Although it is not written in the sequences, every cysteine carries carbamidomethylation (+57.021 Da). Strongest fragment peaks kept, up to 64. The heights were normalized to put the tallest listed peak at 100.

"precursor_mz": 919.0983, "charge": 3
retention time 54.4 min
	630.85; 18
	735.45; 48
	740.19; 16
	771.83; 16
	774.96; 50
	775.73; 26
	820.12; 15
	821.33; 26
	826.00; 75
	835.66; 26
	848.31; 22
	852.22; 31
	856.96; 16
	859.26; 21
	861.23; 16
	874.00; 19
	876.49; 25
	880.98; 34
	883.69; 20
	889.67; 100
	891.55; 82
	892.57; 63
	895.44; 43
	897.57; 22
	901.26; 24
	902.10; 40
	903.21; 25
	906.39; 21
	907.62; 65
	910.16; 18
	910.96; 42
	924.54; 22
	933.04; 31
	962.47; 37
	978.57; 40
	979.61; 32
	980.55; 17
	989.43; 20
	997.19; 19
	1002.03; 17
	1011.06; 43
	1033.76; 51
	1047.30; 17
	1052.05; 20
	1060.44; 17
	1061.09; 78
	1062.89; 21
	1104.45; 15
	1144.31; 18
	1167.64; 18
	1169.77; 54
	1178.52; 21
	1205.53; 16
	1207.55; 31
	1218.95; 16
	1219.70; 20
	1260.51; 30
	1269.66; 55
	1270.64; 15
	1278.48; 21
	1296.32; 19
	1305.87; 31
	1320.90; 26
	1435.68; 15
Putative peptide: PGWVEHDPMEIWATQSGVVSEAMAK
Estimated confidence: 0.90
Formula: C122H183N31O38S2; Calculated mass: 2754.2782 Da; Precursor error: -1.9 ppm; Intensity explained: 30%; Taxon: Eubacterium limosum; Neutral mass: 2754.273 Da
Peak assignments:
	630.85; 18 n/a
	735.45; 48 y7
	740.19; 16 n/a
	771.83; 16 n/a
	774.96; 50 b13^2+
	775.73; 26 n/a
	820.12; 15 n/a
	821.33; 26 b7
	826.00; 75 n/a
	835.66; 26 n/a
	848.31; 22 n/a
	852.22; 31 n/a
	856.96; 16 n/a
	859.26; 21 n/a
	861.23; 16 n/a
	874.00; 19 n/a
	876.49; 25 n/a
	880.98; 34 n/a
	883.69; 20 n/a
	889.67; 100 b15^2+
	891.55; 82 y9
	892.57; 63 n/a
	895.44; 43 n/a
	897.57; 22 n/a
	901.26; 24 n/a
	902.10; 40 n/a
	903.21; 25 n/a
	906.39; 21 n/a
	907.62; 65 n/a
	910.16; 18 n/a
	910.96; 42 n/a
	924.54; 22 n/a
	933.04; 31 b16^2+
	962.47; 37 n/a
	978.57; 40 y10
	979.61; 32 n/a
	980.55; 17 n/a
	989.43; 20 n/a
	997.19; 19 n/a
	1002.03; 17 b18-H2O^2+
	1011.06; 43 b18^2+
	1033.76; 51 n/a
	1047.30; 17 n/a
	1052.05; 20 n/a
	1060.44; 17 b19^2+
	1061.09; 78 n/a
	1062.89; 21 n/a
	1104.45; 15 b20^2+
	1144.31; 18 n/a
	1167.64; 18 n/a
	1169.77; 54 n/a
	1178.52; 21 b10
	1205.53; 16 n/a
	1207.55; 31 y12
	1218.95; 16 n/a
	1219.70; 20 n/a
	1260.51; 30 n/a
	1269.66; 55 b23^2+
	1270.64; 15 n/a
	1278.48; 21 n/a
	1296.32; 19 b24-H2O^2+
	1305.87; 31 n/a
	1320.90; 26 n/a
	1435.68; 15 n/a

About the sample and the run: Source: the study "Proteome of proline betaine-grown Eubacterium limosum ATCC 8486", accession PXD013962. Species: Eubacterium limosum. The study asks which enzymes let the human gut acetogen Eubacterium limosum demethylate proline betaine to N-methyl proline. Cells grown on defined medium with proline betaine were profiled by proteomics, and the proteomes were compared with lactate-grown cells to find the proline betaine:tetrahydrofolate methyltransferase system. Sample conditions: strain: ATCC 8486; material: cells; medium: defined medium with 50 mM proline betaine; treatment: growth substrate proline betaine. Peptides were produced with trypsin as the protease. Spectra from Orbitrap Fusion. Fragment m/z values are accurate only to about 0.5.